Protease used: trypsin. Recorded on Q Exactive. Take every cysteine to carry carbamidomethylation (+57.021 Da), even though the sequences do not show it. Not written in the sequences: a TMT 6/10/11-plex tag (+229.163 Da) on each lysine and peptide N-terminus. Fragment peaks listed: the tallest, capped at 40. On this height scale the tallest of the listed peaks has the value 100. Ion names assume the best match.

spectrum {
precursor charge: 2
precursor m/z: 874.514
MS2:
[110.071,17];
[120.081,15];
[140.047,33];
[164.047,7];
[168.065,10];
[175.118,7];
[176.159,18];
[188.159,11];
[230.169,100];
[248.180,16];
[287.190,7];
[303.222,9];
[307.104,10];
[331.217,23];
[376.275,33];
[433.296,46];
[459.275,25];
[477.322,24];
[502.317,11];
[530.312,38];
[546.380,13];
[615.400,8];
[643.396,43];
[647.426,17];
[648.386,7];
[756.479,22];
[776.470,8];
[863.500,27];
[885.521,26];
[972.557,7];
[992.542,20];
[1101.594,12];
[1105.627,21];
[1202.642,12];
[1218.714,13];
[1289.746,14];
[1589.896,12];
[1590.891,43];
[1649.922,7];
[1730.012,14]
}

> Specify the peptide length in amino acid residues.
12 residues long.

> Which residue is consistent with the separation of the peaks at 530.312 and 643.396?
Difference 113.084, in line with leucine or isoleucine (L/I) (residue mass 113.084).

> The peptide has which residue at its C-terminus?
Lysine, symbol K.

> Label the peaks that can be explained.
| m/z | ion |
|---|---|
| 230.169 | tag ion |
| 433.296 | y2+ |
| 643.396 | b4+ |
| 530.312 | b3+ |
| 376.275 | y1+ |
| 863.500 | y6+ |
| 885.521 | b6+ |
| 459.275 | b2+ |
| 331.217 | b1+ |
| 756.479 | b5+ |
| 1105.627 | y8+ |
| 992.542 | y7+ |
| 647.426 | y4+ |
| 1289.746 | y10+ |
| 546.380 | y3+ |
| 1218.714 | y9+ |
| 1202.642 | b9+ |
| 1101.594 | b8+ |
| 502.317 | a3+ |
| 303.222 | a1+ |
| 615.400 | a4+ |
| 776.470 | y5+ |
| 972.557 | b7+ |

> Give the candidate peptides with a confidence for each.
1) TQALLESETLGK, firm, 99%

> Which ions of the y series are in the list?
y1, y2, y3, y4, y5, y6, y7, y8, y9 and y10.

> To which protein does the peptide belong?
Nucleolar complex protein 3 homolog (NEMVEDRAFT_v1g173044, A7SQ05), residues 557 to 568.

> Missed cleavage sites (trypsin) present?
None.

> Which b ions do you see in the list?
b1, b2, b3, b4, b5, b6, b7, b8 and b9.